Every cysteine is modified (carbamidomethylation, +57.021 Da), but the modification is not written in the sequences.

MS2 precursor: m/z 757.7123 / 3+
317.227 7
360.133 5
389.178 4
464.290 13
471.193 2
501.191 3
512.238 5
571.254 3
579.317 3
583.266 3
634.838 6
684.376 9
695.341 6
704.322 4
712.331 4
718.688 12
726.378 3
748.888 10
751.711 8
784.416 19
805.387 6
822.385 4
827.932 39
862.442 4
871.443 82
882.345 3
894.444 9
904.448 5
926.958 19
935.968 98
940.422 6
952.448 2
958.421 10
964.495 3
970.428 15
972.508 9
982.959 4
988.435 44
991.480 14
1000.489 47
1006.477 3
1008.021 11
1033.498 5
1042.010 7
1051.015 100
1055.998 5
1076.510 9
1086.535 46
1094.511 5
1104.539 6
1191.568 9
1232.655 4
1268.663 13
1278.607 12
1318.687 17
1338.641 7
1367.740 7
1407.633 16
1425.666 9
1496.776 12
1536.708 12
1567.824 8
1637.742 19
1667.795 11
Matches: {"VATEESSAEVTDRGLFDFLGK": "99%"}
Error: +3.7 ppm | Share of listed intensity explained: 64% | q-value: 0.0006 | Protein match: Dehydrin ERD14 (ERD14, P42763) | Protein positions: 16-36 | Species: Arabidopsis thaliana | Order not fixed by the main ion series: T11-L15, F18-K21
Annotated peaks: 464.290 [y4+], 579.317 [y5+ +D], 726.378 [y6+ +F], 1268.663 [y11+], 634.838 [y11++], 1367.740 [y12+ +V], 684.376 [y12++], 1496.776 [y13+ +E], 748.888 [y13++], 1567.824 [y14+ +A], 784.416 [y14++], 827.932 [y15++ +S], 871.443 [y16++ +S], 935.968 [y17++ +E], 1000.489 [y18++ +E], 1051.015 [y19++ +T], 1086.535 [y20++ +A], 704.322 [b7+], 862.442 [y16-H2O++], 926.958 [y17-H2O++], 991.480 [y18-H2O++], 1042.010 [y19-H2O++], 512.238 [b5-H2O+], 751.711 [prec-H2O+++]

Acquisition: The specimen is from Arabidopsis thaliana. The protein sample was treated with trypsin for digestion. Run on Q Exactive.